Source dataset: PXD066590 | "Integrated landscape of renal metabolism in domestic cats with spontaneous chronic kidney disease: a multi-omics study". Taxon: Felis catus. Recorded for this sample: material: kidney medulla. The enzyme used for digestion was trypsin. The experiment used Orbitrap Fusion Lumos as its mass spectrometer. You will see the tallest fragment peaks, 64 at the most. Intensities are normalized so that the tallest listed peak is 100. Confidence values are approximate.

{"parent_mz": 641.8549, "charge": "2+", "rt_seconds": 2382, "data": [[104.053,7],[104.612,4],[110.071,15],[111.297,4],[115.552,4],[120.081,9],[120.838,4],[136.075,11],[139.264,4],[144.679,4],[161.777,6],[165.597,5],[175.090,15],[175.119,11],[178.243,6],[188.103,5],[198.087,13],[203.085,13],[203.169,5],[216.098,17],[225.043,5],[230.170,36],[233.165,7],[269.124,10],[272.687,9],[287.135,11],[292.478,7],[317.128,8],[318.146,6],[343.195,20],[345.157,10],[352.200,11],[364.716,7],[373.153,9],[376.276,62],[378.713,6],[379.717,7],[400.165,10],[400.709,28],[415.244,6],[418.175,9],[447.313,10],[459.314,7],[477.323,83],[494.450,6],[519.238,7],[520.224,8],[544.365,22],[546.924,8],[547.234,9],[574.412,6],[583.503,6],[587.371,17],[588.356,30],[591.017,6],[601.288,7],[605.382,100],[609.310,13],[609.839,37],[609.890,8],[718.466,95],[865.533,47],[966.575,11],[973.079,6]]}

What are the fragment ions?
y1 +K(tmt) 376.276
y2 +T 477.323
y3 +Q 605.382
y4 +I 718.466
y5 +F 865.533
y6 +T 966.575
b2 +MA 203.085
b3 +N 317.128
b4 +T 418.175
y2-H2O 459.314
y3-H2O 587.371
y3-NH3 588.356
b4-H2O 400.165
b5-H2O 547.234
a2 175.090
int. NT-CO 188.103
int. NT-H2O 198.087
int. NT 216.098
int. ANT-H2O 269.124
int. ANT 287.135
int. IQT 343.195
immonium M 104.053
immonium F 120.081
tag ion 230.170

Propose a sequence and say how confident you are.
MANTFIQTK(tmt) [99%]

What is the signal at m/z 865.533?
What appears at m/z 865.533 is y5, namely the last 5 residues (FIQTK), charge 1+.